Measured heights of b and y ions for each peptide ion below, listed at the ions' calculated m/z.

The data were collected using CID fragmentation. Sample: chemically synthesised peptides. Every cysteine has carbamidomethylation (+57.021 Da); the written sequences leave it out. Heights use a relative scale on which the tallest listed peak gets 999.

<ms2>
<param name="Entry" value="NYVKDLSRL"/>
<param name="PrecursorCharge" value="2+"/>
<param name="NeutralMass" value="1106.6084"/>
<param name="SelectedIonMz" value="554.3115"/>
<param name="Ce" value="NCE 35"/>
<MZ>278.114 288.203 366.224 375.235 377.182 415.758 488.319 497.290 505.277 603.346 620.304 731.441 733.388 830.509</MZ>
<h>300 30 80 120 519 270 569 629 10 849 130 999 40 599</h>
<ion>"b2" "y2" "y6(2+)" "y3" "b3" "y7(2+)" "y4" "y8(2+)" "b4" "y5" "b5" "y6" "b6" "y7"</ion>
</ms2>

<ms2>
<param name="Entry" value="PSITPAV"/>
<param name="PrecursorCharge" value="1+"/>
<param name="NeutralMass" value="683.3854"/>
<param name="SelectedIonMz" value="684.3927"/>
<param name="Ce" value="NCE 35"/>
<MZ>286.176 298.176 387.224 399.224 496.277 500.308 567.314 587.340</MZ>
<h>539 110 250 999 90 30 320 10</h>
<ion>"y3" "b3" "y4" "b4" "b5" "y5" "b6" "y6"</ion>
</ms2>

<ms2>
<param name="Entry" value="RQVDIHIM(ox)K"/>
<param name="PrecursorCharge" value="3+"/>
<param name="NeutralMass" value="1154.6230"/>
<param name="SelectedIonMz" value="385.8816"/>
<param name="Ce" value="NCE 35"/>
<MZ>272.649 294.148 329.191 375.206 407.232 431.748 499.262 500.268 505.266 544.291 612.346</MZ>
<h>110 10 999 70 100 30 629 160 60 50 60</h>
<ion>"y4(2+)" "y2" "y5(2+)" "b6(2+)" "y3" "b7(2+)" "b4" "y8(2+)" "b8(2+)" "y4" "b5"</ion>
</ms2>